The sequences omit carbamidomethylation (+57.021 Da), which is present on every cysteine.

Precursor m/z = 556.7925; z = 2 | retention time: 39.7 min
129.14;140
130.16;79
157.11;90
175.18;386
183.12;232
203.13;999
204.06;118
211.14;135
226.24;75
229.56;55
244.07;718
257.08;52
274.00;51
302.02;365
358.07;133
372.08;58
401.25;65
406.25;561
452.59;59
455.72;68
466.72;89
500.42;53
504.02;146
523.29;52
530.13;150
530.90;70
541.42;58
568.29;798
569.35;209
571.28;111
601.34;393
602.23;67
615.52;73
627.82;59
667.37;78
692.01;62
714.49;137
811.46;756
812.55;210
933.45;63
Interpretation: MAVPIAGNDPK [0.99]
Molecular formula: C48H81N13O15S | Calculated mass: 1111.5696 Da | Precursor mass error: +0.8 ppm | Intensity explained: 65% | Measured neutral mass: 1111.570 Da | Residues the ladder does not order: M1-A2, G7-D9, P10-K11
Marked peaks: 129.14 -> y1-H2O, 175.18 -> a2, 203.13 -> b2, 226.24 -> y2-H2O, 244.07 -> y2, 274.00 -> a3, 302.02 -> b3, 358.07 -> y7++, 406.25 -> y8++, 455.72 -> y9++, 530.13 -> y5, 601.34 -> y6, 602.23 -> y6 13C, 714.49 -> y7, 811.46 -> y8, 812.55 -> y8 13C

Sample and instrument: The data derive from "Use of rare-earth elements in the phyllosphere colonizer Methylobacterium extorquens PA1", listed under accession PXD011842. Sampled organism(s): Methylorubrum extorquens PA1. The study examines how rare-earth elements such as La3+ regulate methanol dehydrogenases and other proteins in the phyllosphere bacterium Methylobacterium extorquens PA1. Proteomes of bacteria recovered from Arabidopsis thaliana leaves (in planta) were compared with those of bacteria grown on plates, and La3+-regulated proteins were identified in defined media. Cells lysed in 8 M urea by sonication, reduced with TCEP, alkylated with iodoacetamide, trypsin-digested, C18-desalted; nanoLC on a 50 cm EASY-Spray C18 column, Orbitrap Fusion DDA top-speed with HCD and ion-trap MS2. Proteolytic enzyme: trypsin. The instrument in this experiment was Orbitrap Fusion; ions were fragmented by HCD. Fragment m/z values are accurate only to about 0.5.